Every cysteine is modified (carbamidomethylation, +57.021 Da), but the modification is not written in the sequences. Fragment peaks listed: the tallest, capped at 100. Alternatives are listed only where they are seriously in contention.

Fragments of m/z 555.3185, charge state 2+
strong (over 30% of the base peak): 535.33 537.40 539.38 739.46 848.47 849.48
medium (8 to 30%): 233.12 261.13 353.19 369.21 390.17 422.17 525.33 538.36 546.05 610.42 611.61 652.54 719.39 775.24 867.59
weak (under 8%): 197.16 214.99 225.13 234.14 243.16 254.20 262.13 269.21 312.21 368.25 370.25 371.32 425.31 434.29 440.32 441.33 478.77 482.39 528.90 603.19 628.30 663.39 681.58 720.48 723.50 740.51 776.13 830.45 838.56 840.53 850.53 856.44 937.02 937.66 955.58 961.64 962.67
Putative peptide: ELQSLGLDVK[Label:13C(6)15N(2)]
Estimated confidence: high
Elemental formula: C42[13C]6H84N10[15N]2O17 | Calculated monoisotopic mass: 1108.6219 Da | Intensity explained: 33% | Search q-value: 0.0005 | Organism: Staphylococcus aureus | Measured neutral mass: 1108.622 Da
Assignments:
| m/z | ion |
|---|---|
| 225.13 | b2-H2O |
| 243.16 | b2 |
| 254.20 | y2 |
| 353.19 | b3-H2O |
| 369.21 | y3 |
| 425.31 | y8-H2O++ |
| 434.29 | y8++ |
| 440.32 | b4-H2O |
| 482.39 | y4 |
| 539.38 | y5 |
| 610.42 | b6-H2O |
| 652.54 | y6 |
| 723.50 | b7-H2O |
| 739.46 | y7 |
| 740.51 | y7 isotope |
| 856.44 | b8 |
| 867.59 | y8 |
| 937.66 | b9-H2O |
| 955.58 | b9 |

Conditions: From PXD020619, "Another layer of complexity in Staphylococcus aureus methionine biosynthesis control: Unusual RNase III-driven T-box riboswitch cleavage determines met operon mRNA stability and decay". Sample from Staphylococcus aureus subsp. aureus str. Newman. The sample: strain: Newman; material: cells; medium: chemically defined medium without methionine; treatment: methionine addition after methionine deprivation; dose: 10 mM methionine. Proteins were proteolysed with trypsin. Expect fragment mass errors of up to 0.5 m/z.